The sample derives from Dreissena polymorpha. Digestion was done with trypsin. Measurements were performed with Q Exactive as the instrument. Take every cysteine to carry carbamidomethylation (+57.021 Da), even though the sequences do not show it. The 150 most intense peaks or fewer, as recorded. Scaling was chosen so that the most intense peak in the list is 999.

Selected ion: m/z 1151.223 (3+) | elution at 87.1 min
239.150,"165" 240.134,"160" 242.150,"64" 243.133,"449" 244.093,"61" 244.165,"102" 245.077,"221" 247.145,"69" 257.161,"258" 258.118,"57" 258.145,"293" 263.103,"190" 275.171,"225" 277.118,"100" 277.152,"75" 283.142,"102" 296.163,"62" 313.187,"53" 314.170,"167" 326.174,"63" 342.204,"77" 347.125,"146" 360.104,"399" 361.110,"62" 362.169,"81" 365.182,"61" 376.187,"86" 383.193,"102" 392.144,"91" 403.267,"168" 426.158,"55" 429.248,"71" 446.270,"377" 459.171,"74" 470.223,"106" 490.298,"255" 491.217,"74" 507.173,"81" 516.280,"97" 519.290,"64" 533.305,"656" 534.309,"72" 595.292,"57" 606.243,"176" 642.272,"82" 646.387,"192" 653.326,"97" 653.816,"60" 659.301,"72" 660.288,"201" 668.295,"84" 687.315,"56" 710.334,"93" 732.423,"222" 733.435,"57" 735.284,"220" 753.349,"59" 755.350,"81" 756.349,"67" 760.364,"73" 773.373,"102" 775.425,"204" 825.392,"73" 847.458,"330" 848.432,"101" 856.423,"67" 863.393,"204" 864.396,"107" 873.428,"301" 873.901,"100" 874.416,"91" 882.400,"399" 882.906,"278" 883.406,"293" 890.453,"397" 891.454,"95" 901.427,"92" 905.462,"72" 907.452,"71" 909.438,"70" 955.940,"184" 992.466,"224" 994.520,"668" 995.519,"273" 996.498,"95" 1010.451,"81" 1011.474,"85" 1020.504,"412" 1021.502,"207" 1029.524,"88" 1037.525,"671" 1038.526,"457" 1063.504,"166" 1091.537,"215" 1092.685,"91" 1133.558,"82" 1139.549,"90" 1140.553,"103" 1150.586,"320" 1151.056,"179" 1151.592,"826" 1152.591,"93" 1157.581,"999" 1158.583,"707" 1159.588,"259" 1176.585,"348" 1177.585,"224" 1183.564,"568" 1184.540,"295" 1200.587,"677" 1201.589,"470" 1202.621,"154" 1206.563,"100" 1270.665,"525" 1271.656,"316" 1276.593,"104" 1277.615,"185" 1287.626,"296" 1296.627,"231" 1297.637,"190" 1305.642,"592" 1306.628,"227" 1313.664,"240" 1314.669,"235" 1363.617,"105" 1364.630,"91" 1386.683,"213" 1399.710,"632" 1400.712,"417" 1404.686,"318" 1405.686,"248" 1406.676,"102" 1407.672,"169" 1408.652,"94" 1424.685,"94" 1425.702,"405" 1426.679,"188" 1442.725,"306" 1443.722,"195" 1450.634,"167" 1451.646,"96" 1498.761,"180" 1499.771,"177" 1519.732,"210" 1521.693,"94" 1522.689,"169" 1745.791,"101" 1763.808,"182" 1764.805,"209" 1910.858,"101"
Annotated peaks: 1200.587 -> y(9) | 1037.525 -> y(8) | 533.305 -> y(4) | 1305.642 -> b(12) | 1183.564 -> y(9)-17 | 1201.589 -> y(9) 13C | 1038.526 -> y(8) 13C | 243.133 -> b(2) | 1020.504 -> y(8)-17 | 1425.702 -> y(11)-17 | 360.104 -> int DED | 882.400 -> b(16)^2 | 890.453 -> y(7) | 446.270 -> y(3) | 1176.585 -> b(11) | 1404.686 -> b(13) | 1442.725 -> y(11) | 873.428 -> y(7)-17 | 1287.626 -> b(12)-18 | 258.145 -> y(2)-17 | 883.406 -> b(16)^2 13C2 | 882.906 -> b(16)^2 13C | 257.161 -> y(2)-18 | 1405.686 -> b(13) 13C | 1313.664 -> y(10) | 1314.669 -> y(10) 13C | 1296.627 -> y(10)-17 | 275.171 -> y(2) | 1177.585 -> b(11) 13C | 245.077 -> int DE | 1386.683 -> b(13)-18 | 1519.732 -> b(14) | 1764.805 -> b(16) 13C | 1021.502 -> y(8)-17 13C | 775.425 -> y(6) | 660.288 -> b(7) | 1443.722 -> y(11) 13C | 646.387 -> y(5) | 1297.637 -> y(10)-17 13C | 263.103 -> int DF | 955.940 -> b(17)^2 | 1763.808 -> b(16) | 314.170 -> b(3) | 470.223 -> b(5)-18 | 773.373 -> b(8) | 383.193 -> b(4)-18 | 1910.858 -> b(17) | 1745.791 -> b(16)-18 | 277.118 -> int FE | 873.901 -> b(16)-17^2 | 516.280 -> y(4)-17 | 653.326 -> b(12)^2 | 891.454 -> y(7) 13C | 1424.685 -> y(11)-18 | 901.427 -> b(9) | 392.144 -> int EDF | 1029.524 -> b(10) | 376.187 -> int FEV | 642.272 -> b(7)-18 | 362.169 -> int DFV | 755.350 -> b(8)-18 | 507.173 -> int DEDF | 342.204 -> int VEL | 277.152 -> int LY | 459.171 -> int VDED | 491.217 -> int FEVD | 760.364 -> b(14)^2 | 534.309 -> y(4) 13C | 429.248 -> y(3)-17 | 247.145 -> int FV | 756.349 -> b(8)-18 13C | 242.150 -> int IQ | 361.110 -> int DED 13C | 296.163 -> b(3)-18
Best hit: ELASSGDIQKFEVDEDFVELYFDELSK[Carbamyl]QK
Reliability: fairly high
Modifications: carbamylation on K27
Elemental formula: C154H231N35O55
Calculated mass: 3450.6355 Da
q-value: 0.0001
Source protein: Alpha-2-macroglobulin (DPMN_107739, A0A9D4K7I7)
Location: 1534-1562
Organism: Dreissena polymorpha
Neutral mass: 3450.647 Da
Stretches of unproven order: E1-L2, S4-D7, E15-D16, Q28-K29